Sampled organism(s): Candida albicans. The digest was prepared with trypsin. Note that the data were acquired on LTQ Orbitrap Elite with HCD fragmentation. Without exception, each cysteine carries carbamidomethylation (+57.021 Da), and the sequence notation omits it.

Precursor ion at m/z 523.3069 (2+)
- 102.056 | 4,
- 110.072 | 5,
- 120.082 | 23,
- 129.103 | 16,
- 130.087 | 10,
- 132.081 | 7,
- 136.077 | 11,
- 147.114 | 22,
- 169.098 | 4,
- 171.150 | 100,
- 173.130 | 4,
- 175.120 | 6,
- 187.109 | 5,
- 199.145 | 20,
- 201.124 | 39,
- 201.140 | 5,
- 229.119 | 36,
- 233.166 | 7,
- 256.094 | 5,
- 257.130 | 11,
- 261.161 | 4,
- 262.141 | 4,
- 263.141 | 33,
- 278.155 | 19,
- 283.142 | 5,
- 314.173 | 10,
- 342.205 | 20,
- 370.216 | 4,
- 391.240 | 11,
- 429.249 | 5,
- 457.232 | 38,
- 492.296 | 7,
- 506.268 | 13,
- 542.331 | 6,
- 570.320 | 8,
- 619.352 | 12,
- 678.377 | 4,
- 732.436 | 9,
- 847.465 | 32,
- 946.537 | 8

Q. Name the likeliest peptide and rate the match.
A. VVDILDIMK
Confidence in the match: 0.99
Runners-up: nothing close

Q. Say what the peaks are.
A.
a2 171.150
internal-DI-CO 201.124
internal-DILD 457.232
internal-DI 229.119
y7 847.465
y1 147.114
internal-DIL 342.205
b2 199.145
y2 278.155
y1-H2O 129.103
y4 506.268
y5 619.352
y3 391.240
b3 314.173
y1-NH3 130.087
y6 732.436
y8 946.537

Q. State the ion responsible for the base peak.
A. That peak, m/z 171.150, is a2: the first 2 residues (VV), charge 1+, minus CO.

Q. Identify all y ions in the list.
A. y1, y2, y3, y4, y5, y6, y7 and y8.